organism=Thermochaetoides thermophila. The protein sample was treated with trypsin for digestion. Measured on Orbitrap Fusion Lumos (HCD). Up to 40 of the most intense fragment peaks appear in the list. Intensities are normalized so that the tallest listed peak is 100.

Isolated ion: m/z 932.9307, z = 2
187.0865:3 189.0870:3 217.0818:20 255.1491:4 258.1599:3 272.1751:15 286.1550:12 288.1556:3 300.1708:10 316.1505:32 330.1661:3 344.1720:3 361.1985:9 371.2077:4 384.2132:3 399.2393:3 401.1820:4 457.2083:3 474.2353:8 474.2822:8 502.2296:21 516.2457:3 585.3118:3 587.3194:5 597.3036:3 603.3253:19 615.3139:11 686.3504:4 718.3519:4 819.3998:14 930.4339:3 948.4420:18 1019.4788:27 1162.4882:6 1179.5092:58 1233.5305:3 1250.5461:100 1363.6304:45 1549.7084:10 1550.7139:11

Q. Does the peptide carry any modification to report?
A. Yes. On the peptide: carbamidomethylation on C7.

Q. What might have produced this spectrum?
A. TDVWLAC(cam)AETDELWR, 99%

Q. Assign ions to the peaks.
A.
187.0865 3 ?
189.0870 3 a2
217.0818 20 b2
255.1491 4 ?
258.1599 3 internal VW-CO
272.1751 15 internal WL-CO
286.1550 12 internal VW
288.1556 3 a3
300.1708 10 internal WL
316.1505 32 b3
330.1661 3 ?
344.1720 3 y2-NH3
361.1985 9 y2
371.2077 4 internal WLA
384.2132 3 ?
399.2393 3 internal VWL
401.1820 4 internal DVW
457.2083 3 ?
474.2353 8 a4
474.2822 8 y3
502.2296 21 b4
516.2457 3 ?
585.3118 3 y4-H2O
587.3194 5 a5
597.3036 3 b5-H2O
603.3253 19 y4
615.3139 11 b5
686.3504 4 b6
718.3519 4 y5
819.3998 14 y6
930.4339 3 y7-H2O
948.4420 18 y7
1019.4788 27 y8
1162.4882 6 y9-NH3
1179.5092 58 y9
1233.5305 3 y10-NH3
1250.5461 100 y10
1363.6304 45 y11
1549.7084 10 y12
1550.7139 11 y12 iso1

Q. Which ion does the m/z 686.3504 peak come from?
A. The signal at m/z 686.3504 corresponds to b6, namely the first 6 residues (TDVWLA), charge 1+.

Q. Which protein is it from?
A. Glucosidase 2 subunit beta (CTHT_0046400, G0S9M2, Chaetomium thermophilum), residues 515 to 529.

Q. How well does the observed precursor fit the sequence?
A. The calculated value is m/z 932.9304, and the resulting error is +0.4 ppm.